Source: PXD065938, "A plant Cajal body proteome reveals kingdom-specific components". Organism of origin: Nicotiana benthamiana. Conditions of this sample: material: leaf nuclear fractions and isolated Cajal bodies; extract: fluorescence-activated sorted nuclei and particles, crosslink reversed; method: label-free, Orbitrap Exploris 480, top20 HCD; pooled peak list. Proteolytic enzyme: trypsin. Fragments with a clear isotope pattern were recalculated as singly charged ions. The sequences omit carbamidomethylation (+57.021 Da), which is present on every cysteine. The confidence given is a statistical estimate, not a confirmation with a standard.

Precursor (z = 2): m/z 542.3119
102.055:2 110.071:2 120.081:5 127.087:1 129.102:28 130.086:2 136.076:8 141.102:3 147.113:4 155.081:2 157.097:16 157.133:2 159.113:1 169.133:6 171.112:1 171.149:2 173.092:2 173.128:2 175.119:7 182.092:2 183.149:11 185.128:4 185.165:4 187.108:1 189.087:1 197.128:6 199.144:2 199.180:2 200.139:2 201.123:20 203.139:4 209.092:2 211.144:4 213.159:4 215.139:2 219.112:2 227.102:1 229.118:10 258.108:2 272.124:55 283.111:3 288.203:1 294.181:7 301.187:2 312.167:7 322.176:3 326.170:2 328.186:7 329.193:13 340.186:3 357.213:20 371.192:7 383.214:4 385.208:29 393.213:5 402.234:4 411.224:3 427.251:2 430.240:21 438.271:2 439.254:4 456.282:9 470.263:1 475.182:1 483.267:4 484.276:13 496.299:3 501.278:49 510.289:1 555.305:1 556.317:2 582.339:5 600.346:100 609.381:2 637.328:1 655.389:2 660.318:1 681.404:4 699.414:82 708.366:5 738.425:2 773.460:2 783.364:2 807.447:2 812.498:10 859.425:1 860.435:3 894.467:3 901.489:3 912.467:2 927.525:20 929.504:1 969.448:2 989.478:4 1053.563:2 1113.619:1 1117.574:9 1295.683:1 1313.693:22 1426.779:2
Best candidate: GVDIVVATPGR
Est. probability: 99%
Mods: none
Theoretical neutral mass: 1082.6084 Da
Explained intensity: 71%
Observed mass: 1082.609 Da
Order taken from the database: G1-V2, P9-G10
Explained peaks: int(PG-CO) at 127.087 | a(2) at 129.102 | int(PG) at 155.081 | b(2) at 157.097 | int(VA) at 171.112 | int(VV-CO) at 171.149 | int(AT) at 173.092 | y(1) at 175.119 | int(IV-CO) at 185.165 | int(VV) at 199.144 | int(DI-CO) at 201.123 | int(IV) at 213.159 | int(DI) at 229.118 | b(3) at 272.124 | y(3)-NH3 at 312.167 | int(VDI) at 328.186 | y(3) at 329.193 | a(4) at 357.213 | b(4) at 385.208 | y(4) at 430.240 | a(5) at 456.282 | y(5)-H2O at 483.267 | b(5) at 484.276 | y(5) at 501.278 | y(6)-H2O at 582.339 | y(6) at 600.346 | y(7)-H2O at 681.404 | y(7) at 699.414 | y(8) at 812.498 | y(9) at 927.525